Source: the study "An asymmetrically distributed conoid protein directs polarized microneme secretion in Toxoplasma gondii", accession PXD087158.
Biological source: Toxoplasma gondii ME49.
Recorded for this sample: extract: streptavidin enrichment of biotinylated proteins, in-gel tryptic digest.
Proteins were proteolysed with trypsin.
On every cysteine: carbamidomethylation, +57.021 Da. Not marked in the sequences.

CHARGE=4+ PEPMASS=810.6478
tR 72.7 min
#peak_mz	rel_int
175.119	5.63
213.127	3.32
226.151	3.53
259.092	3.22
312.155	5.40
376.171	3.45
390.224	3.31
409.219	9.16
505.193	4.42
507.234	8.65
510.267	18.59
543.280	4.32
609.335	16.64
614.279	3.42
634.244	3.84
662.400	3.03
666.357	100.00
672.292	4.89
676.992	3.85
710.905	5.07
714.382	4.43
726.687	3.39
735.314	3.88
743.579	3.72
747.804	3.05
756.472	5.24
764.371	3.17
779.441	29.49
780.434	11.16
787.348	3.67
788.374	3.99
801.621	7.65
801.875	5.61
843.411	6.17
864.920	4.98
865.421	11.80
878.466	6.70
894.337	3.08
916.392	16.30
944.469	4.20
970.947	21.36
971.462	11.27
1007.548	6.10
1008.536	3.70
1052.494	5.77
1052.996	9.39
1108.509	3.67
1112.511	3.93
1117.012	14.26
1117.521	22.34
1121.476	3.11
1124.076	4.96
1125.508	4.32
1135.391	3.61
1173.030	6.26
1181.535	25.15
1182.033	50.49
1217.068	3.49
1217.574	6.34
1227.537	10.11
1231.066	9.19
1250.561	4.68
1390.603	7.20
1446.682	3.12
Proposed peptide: DAEKVEDEPVDYPKLPDYEEVLGVTYAR
Chance of being right: 99%
Elemental formula: C145H219N33O51
Monoisotopic mass: 3238.5558 Da
Intensity explained: 68%
Organism: Toxoplasma gondii
Interpreted peaks: y6 = 666.357; b20++ iso1 = 1182.033; y7 = 779.441; b20++ = 1181.535; b19++ iso1 = 1117.521; y4 = 510.267; y5 = 609.335; b8 = 916.392; b19++ = 1117.012; b11 = 1227.537; b18++ iso1 = 1052.996; b21++ = 1231.066; y3 = 409.219; b12 = 1390.603; b20-NH3++ = 1173.030; y9 = 1007.548; b18++ = 1052.494; y1 = 175.119; int. PVD = 312.155; b15++ = 864.920; int. PKLPDY = 714.382; int. PDYE = 505.193; b5 = 543.280; b10 = 1112.511; b7 = 787.348; b19-NH3++ = 1108.509; b11++ = 614.279; y7++ = 390.224; int. EE = 259.092